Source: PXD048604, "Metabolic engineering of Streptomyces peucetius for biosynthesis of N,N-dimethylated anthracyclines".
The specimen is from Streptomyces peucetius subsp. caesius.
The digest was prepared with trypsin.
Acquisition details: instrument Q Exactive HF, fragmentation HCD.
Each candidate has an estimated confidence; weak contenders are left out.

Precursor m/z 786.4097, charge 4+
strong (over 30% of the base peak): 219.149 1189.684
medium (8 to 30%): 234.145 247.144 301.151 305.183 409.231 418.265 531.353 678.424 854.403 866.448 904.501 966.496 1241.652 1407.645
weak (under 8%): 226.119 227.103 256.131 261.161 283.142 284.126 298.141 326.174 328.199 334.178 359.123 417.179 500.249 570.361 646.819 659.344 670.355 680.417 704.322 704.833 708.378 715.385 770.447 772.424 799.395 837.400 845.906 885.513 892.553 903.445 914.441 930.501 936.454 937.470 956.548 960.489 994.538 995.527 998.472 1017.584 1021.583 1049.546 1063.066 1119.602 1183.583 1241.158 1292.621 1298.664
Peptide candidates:
- FVSNVDGADLHEAVRDLDPAETLFIIASK (secure, 99%)
Modified residues: none
Molecular formula: C140H220N36O46
Monoisotopic mass: 3141.5982 Da
Precursor error: +3.6 ppm
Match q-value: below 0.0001
Species: Streptomyces peucetius
Measured neutral mass: 3141.610 Da
Order not shown by the fragments: F1-V2, N4-V5, G7-D9, E12-D18, P19-A20, T22-L23, S28-K29
Peak assignments:
219.149	a2
234.145	y2
247.144	b2
261.161	int. LF
283.142	int. VSN-H2O
284.126	int. DPA
298.141	int. PAE
301.151	int. VSN
305.183	y3
326.174	int. LDP
334.178	b3
359.123	int. DGAD
418.265	y4
500.249	int. RDLD
531.353	y5
659.344	int. PAETLF
678.424	y6
854.403	b16-H2O++
892.553	y8
994.538	y18++
1021.583	y9
1063.066	y19++
1119.602	y20++
1189.684	y11
1241.158	y23++
1241.652	y23++ M+1
1298.664	y24++